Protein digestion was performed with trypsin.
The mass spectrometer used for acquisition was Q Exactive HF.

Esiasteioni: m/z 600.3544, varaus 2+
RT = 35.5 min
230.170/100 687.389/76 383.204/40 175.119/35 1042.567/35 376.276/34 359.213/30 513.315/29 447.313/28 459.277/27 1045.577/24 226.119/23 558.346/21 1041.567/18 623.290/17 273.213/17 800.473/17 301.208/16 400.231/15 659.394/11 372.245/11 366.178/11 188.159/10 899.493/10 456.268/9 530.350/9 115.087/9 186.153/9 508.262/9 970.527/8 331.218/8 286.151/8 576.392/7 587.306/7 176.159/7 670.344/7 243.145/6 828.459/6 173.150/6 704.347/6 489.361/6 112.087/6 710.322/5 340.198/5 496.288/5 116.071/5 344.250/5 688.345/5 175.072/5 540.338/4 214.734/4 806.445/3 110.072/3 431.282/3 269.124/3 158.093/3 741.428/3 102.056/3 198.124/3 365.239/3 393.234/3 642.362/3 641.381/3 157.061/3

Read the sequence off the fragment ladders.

Precursor (2+) at m/z 600.3544: neutral mass 1198.694 Da.

From a start of water plus a proton (19.018), the y ions read from the C-terminal end:
y1 175.119: +156.101 = R
y3 400.231: +225.112 = possibly P + Q (order not shown)
y4 513.315: +113.084 = L/I
y5 642.362: +129.047 = E
y6 741.428: +99.066 = V
y7 828.459: +87.031 = S
y8 899.493: +71.034 = A
From the last y ion to the whole peptide (MH+): 300.21 = A with the terminal +229.16

In the b series, reading runs from the N-terminus and begins at a proton (1.007):
b1 301.208: +300.201 = A with the terminal +229.16
b2 372.245: +71.037 = A
b3 459.277: +87.032 = S
b4 558.346: +99.069 = V
b5 687.389: +129.043 = E
b6 800.473: +113.084 = L/I
Between the last b ion and the whole peptide (MH+ - H2O): 381.22 = a gap, not read here

Sequence with mass gaps: (+229.16)-AASVEL[225.112 Da]R. L stands for leucine or isoleucine, which have the same mass.

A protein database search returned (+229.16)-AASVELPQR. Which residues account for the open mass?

225.112 Da is PQ, whose residues add up to 225.111.
Peptide mass: 1198.687 Da (calculated).

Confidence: high, 99%
Fragment ions: y1 at 175.119 | y3 at 400.231 | y4 at 513.315 | y5 at 642.362 | y6 at 741.428 | y7 at 828.459 | y8 at 899.493 | b1 at 301.208 | b2 at 372.245 | b3 at 459.277 | b4 at 558.346 | b5 at 687.389 | b6 at 800.473 | y1-NH3 at 158.093 | y2-NH3 at 286.151 | y3-NH3 at 383.204 | y4-NH3 at 496.288 | b4-H2O at 540.338 | a1 at 273.213 | a2 at 344.250 | a3 at 431.282 | a4 at 530.350 | a5 at 659.394 | int(PQ-CO) at 198.124 | int(PQ) at 226.119 | imm E at 102.056 | imm R-NH3 at 112.087 | cleaved tag at 230.170